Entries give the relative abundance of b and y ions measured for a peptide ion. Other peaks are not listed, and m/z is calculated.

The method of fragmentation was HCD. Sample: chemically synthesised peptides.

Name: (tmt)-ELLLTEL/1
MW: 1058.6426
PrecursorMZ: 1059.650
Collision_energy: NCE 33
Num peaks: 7
359.213 629 b1
362.192 30 y3
472.297 849 b2
585.381 999 b3
698.465 460 b4
799.513 130 b5
928.555 60 b6

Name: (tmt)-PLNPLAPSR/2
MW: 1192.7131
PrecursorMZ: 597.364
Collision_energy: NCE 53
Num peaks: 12
175.119 649 y1
262.151 50 y2
327.223 90 b1
359.204 240 y3
430.241 110 y4
440.307 480 b2
543.325 30 y5
554.350 999 b3
640.378 110 y6
651.403 60 b4
754.421 10 y7
764.487 20 b5

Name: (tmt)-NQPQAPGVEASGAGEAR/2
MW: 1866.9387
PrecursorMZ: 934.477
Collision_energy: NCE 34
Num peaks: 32
175.119 120 y1
246.156 300 y2
344.213 440 b1
432.220 40 y4
472.272 999 b2
503.257 20 y5
550.770 30 y12^2
560.279 50 y6
569.324 30 b3
586.289 20 y13^2
647.311 60 y7
697.383 310 b4
698.844 20 y15^2
718.348 220 y8
762.874 10 y16^2
768.420 539 b5
847.390 90 y9
922.494 30 b7
946.459 20 y10
1003.480 70 y11
1021.563 60 b8
1100.533 609 y12
1150.605 100 b9
1171.570 140 y13
1221.642 40 b10
1299.629 50 y14
1308.675 30 b11
1365.696 20 b12
1396.682 689 y15
1524.740 50 y16
1622.797 50 b15
1693.834 20 b16

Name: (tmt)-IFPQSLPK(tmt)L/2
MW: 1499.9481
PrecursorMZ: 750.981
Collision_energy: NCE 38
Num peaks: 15
343.254 869 b1
489.360 20 y2
490.323 659 b2
506.324 30 y7^2
579.858 30 y8^2
586.413 999 y3
685.434 70 b8^2
699.497 100 y4
715.434 60 b4
786.529 130 y5
802.466 130 b5
914.587 40 y6
915.550 120 b6
1011.640 320 y7
1158.708 120 y8